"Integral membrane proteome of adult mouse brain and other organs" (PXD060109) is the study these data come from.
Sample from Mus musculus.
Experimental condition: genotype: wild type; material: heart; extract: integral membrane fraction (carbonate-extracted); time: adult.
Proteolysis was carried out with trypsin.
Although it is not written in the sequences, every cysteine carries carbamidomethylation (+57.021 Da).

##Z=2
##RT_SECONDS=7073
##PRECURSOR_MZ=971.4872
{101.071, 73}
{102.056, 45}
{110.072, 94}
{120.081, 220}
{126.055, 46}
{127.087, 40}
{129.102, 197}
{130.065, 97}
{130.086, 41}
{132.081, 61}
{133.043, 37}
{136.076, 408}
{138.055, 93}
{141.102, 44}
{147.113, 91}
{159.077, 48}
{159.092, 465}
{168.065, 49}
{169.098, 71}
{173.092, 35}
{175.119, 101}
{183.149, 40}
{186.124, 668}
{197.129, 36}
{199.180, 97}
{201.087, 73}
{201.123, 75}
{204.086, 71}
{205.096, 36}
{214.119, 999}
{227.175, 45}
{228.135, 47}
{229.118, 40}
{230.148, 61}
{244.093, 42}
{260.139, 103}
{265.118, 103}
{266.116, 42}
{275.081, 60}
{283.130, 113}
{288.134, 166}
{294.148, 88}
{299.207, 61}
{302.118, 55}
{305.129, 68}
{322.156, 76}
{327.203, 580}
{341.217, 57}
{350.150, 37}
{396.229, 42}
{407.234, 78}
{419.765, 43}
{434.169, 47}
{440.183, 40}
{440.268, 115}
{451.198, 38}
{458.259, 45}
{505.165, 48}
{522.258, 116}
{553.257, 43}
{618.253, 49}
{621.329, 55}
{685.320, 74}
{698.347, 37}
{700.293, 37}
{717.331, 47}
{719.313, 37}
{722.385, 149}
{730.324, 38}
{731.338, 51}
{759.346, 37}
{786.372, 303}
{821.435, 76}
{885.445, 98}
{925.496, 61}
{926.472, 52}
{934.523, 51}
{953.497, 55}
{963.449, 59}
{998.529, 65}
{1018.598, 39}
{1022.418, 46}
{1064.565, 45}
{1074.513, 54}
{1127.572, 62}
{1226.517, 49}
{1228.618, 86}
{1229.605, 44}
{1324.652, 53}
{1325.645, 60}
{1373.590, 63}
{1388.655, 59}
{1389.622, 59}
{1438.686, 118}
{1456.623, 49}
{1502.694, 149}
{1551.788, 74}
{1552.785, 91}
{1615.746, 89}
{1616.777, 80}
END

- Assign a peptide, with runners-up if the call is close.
  1. NVIINCTELVTYDLM(ox)K - 99%

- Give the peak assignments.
  102.056 [Imm-E], 129.102 [y1-H2O], 130.086 [y1-NH3], 133.043 [Imm-C(cam)], 136.076 [Imm-Y], 147.113 [y1], 186.124 [a2], 199.180 [internal II-CO], 201.123 [internal VT], 214.119 [b2], 227.175 [internal II], 228.135 [internal IN], 229.118 [internal DL], 265.118 [internal TY], 275.081 [internal NC], 294.148 [y2], 299.207 [a3], 327.203 [b3], 341.217 [internal IIN], 407.234 [y3], 458.259 [y4-CH4SO], 522.258 [y4], 621.329 [y5-CH4SO], 685.320 [y5], 786.372 [y6], 885.445 [y7], 934.523 [y8-CH4SO], 998.529 [y8], 1127.572 [y9], 1228.618 [y10], 1324.652 [y11-CH4SO], 1325.645 [y11-CH4SO 13C], 1388.655 [y11], 1438.686 [y12-CH4SO], 1502.694 [y12], 1615.746 [y13]

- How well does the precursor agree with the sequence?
  Calc. m/z 971.4866, error +0.6 ppm.